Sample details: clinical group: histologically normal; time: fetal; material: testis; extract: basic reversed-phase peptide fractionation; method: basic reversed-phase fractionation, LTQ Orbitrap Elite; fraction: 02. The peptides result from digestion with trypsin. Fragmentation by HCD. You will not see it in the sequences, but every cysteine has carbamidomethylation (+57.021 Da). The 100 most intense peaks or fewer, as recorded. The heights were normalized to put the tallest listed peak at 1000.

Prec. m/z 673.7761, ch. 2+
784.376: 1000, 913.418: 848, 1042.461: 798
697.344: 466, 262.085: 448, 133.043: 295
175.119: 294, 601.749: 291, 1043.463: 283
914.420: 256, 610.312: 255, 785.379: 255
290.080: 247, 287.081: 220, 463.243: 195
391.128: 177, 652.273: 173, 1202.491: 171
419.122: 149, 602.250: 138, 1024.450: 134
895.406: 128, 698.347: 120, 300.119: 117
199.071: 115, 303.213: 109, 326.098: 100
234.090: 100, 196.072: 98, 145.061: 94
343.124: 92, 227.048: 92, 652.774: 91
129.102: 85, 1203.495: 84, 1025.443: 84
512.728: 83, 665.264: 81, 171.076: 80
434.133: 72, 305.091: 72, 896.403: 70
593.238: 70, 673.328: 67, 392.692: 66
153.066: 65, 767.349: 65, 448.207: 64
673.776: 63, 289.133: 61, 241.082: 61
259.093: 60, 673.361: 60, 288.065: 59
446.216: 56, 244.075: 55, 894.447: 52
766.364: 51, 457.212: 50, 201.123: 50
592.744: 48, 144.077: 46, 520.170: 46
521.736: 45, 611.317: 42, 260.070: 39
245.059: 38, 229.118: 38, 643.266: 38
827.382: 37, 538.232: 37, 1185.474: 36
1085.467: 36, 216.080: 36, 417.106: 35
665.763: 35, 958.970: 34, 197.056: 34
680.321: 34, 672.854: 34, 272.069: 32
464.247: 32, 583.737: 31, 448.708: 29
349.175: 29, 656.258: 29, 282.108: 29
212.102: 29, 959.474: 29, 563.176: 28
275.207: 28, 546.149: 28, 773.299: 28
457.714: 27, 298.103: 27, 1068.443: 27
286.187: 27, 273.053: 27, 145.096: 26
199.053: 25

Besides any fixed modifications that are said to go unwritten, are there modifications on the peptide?
Yes, record carbamylation on the N-terminus.

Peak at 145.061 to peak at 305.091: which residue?
With a residue mass of 160.031, cysteine (C) with carbamidomethylation matches the gap of 160.030.

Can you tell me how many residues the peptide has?
The peptide is 10 residues long.

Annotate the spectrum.
| m/z | ion |
|---|---|
| 175.12 | y1 +R |
| 303.21 | y2 +K |
| 463.24 | y3 +C |
| 610.31 | y4 +F |
| 697.34 | y5 +S |
| 349.18 | y5++ |
| 784.38 | y6 +S |
| 392.69 | y6++ |
| 913.42 | y7 +E |
| 457.21 | y7++ |
| 1042.46 | y8 +E |
| 521.74 | y8++ |
| 1202.49 | y9 +C |
| 601.75 | y9++ |
| 145.06 | b1 +[Carbamyl]-T |
| 305.09 | b2 +C |
| 434.13 | b3 +E |
| 563.18 | b4 +E |
| 286.19 | y2-NH3 |
| 446.22 | y3-NH3 |
| 680.32 | y5-NH3 |
| 766.36 | y6-H2O |
| 767.35 | y6-NH3 |
| 895.41 | y7-H2O |
| 448.21 | y7-H2O++ |
| 1024.45 | y8-H2O |
| 512.73 | y8-H2O++ |
| 1185.47 | y9-NH3 |
| 592.74 | y9-H2O++ |
| 593.24 | y9-NH3++ |
| 287.08 | b2-H2O |
| 665.26 | p-NH3++ |
| 673.78 | p++ |
| 241.08 | internal EE-H2O |
| 259.09 | internal EE |
| 262.09 | internal CE-CO |
| 272.07 | internal CE-H2O |
| 289.13 | internal CK |
| 290.08 | internal CE |
| 419.12 | internal CEE |
| 133.04 | imm(C(cam)) |
| 448.71 | y7-H2O++ 13C |
| 457.71 | y7++ 13C |
| 464.25 | y3 13C |
| 602.25 | y9++ 13C |
| 611.32 | y4 13C |
| 665.76 | p-NH3++ 13C |
| 698.35 | y5 13C |
| 785.38 | y6 13C |
| 896.40 | y7-H2O 13C |
| 914.42 | y7 13C |
| 1043.46 | y8 13C |
| 1203.50 | y9 13C |

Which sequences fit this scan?
[Carbamyl]-TCEESSFCKR (confidence 99%)

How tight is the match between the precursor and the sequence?
We calculate m/z 673.7768, so the error is -1.1 ppm.

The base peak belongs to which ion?
m/z 784.376 corresponds to y6, i.e. the last 6 residues (SSFCKR), charge 1+.

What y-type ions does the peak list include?
y1, y2, y3, y4, y5, y6, y7, y8 and y9.